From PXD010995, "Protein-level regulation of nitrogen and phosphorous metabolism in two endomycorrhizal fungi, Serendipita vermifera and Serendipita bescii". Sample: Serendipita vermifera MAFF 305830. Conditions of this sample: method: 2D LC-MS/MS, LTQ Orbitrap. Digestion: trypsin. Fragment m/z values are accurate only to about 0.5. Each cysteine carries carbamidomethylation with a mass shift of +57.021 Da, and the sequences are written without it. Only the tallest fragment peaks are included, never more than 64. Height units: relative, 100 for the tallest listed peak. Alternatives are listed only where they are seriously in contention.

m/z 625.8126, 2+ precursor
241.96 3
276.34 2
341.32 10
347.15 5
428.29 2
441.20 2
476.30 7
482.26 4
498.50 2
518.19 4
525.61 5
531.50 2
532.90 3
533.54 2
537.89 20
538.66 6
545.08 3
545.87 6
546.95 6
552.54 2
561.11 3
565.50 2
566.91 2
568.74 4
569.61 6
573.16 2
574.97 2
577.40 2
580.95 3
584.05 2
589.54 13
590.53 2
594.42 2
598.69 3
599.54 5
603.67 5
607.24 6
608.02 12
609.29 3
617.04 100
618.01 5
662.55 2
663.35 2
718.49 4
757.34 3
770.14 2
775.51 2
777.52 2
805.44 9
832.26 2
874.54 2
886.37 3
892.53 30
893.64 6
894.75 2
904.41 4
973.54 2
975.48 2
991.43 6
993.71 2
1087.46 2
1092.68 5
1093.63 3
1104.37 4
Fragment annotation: 347.15 -> y3, 476.30 -> y4, 589.54 -> y5, 718.49 -> y6, 805.44 -> y7, 892.53 -> y8, 991.43 -> y9, 1092.68 -> y10, 546.95 -> y10++, 662.55 -> b7, 904.41 -> b9, 975.48 -> b10, 874.54 -> y8-H2O, 537.89 -> y10-H2O++, 341.32 -> b4-H2O, 757.34 -> b8-H2O, 886.37 -> b9-H2O, 617.04 -> prec-H2O++, 590.53 -> y5 13C, 893.64 -> y8 13C, 1093.63 -> y10 13C
Peptide call: SATVSSEIEAEK (very high)
Modifications: none
Theoretical neutral mass: 1249.6038 Da
Mass error: +5.5 ppm
Explained intensity: 64%
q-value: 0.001
Organism: Serendipita vermifera
Order not shown by the fragments: S1-A2, E11-K12